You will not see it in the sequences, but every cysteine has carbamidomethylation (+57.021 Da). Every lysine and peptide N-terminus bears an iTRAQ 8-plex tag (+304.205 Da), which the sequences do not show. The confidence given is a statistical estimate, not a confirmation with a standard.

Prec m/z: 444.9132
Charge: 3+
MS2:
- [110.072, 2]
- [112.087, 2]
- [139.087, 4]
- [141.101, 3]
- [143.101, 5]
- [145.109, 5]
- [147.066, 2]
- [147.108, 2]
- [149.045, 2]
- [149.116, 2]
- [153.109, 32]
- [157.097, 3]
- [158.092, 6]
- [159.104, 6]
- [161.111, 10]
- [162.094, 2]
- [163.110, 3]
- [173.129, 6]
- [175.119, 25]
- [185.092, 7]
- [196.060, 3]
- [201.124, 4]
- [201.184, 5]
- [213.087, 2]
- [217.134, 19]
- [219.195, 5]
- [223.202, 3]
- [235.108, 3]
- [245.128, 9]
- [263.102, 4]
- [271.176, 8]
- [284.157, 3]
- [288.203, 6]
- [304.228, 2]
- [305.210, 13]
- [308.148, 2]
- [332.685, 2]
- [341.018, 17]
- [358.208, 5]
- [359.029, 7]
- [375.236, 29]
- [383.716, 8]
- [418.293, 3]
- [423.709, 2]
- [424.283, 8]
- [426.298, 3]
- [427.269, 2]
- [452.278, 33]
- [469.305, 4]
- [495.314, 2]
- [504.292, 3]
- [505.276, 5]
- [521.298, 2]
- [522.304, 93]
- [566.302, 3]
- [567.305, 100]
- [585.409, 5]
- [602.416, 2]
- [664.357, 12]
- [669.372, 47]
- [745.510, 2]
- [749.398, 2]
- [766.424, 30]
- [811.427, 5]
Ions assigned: 175.12 is y1 +R; 288.20 is y2 +I; 375.24 is y3 +S; 522.30 is y4 +F; 669.37 is y5 +F; 766.42 is y6 +P; 383.72 is y6^2+; 452.28 is b1 +F; 567.31 is b2 +D; 664.36 is b3 +P; 811.43 is b4 +F; 158.09 is y1-NH3; 271.18 is y2-NH3; 358.21 is y3-NH3; 504.29 is y4-H2O; 505.28 is y4-NH3; 749.40 is y6-NH3; 424.28 is a1; 173.13 is int SI-CO; 185.09 is int DP-CO; 201.12 is int SI; 213.09 is int DP; 217.13 is int PF-CO; 235.11 is int FS; 245.13 is int PF; 112.09 is Imm-R-NH3; 305.21 is intact tag
Suggested sequence: FDPFFSIR
Probability correct: 99%
Molecular formula: C58[13C]7H93N14[15N]O15
Calculated mass: 1331.7181 Da
Explained intensity: 74%
Bonds covered: 7 of 7
Taxon: Phaeodactylum tricornutum
Stretches of unproven order: none

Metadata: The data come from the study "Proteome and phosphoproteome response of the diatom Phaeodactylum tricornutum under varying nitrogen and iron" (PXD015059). Sample origin: Phaeodactylum tricornutum. Experimental condition: material: cells. Digest: trypsin. Note that the instrument was LTQ Orbitrap Velos.